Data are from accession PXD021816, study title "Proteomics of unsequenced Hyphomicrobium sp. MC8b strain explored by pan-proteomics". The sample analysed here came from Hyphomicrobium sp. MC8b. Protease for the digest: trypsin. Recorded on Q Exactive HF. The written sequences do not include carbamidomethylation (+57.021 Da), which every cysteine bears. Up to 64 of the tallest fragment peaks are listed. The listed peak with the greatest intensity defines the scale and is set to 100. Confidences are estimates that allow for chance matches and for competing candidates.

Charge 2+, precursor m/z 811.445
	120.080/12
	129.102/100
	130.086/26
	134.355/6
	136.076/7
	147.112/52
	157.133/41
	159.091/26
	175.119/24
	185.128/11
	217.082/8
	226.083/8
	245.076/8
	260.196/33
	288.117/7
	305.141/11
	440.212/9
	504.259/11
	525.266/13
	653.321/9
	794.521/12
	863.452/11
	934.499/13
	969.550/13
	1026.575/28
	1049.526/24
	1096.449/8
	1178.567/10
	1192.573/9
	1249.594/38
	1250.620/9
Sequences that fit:
* ALN[Ammonia-loss]GEKGPLADEAIIK [0.70]
* other [0.30]
Observed mass: 1620.875 Da
Matched peaks: y1-H2O at 129.102, y1-NH3 at 130.086, y1 at 147.112, a2 at 157.133, b2 at 185.128, internal DE-CO at 217.082, internal DE at 245.076, y2 at 260.196, b11(2+) at 525.266, b7 at 653.321, b9 at 863.452, b10 at 934.499, y9 at 969.550, y10 at 1026.575, b11 at 1049.526, b12 at 1178.567, b13 at 1249.594